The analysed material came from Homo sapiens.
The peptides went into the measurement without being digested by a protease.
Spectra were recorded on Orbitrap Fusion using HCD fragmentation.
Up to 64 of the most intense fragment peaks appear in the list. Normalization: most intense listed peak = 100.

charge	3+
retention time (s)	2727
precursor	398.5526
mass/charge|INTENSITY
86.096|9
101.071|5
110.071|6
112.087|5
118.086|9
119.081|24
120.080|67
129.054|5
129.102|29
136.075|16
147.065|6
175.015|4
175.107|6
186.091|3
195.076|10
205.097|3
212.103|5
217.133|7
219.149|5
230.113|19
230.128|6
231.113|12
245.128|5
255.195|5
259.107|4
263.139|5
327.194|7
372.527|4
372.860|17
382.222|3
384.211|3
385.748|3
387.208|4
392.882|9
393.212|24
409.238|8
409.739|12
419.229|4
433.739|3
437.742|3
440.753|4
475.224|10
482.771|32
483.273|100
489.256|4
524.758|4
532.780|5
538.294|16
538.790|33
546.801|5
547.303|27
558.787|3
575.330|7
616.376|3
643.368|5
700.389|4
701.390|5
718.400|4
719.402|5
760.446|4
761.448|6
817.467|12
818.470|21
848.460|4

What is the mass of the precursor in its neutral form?
1192.636 Da, where the mass equals 3 times (m/z − 1.00728).

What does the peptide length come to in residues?
11 residues in total.

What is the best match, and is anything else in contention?
TQFGGKRPFGV [firm]

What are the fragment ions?
immonium F (120.080), b10(2+) (538.790), y9(2+) (482.771), b2 (230.113), y8 (817.467), y1 (118.086), y8(2+) (409.238), y5 (575.330), y2 (175.107), immonium R-NH3 (112.087), immonium Q (101.071), y10(2+) (546.801), b2-H2O (212.103), y4 (419.229), y7 (760.446)

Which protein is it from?
Proteasome subunit alpha type-4 (PSMA4, P25789), residues 122 to 132.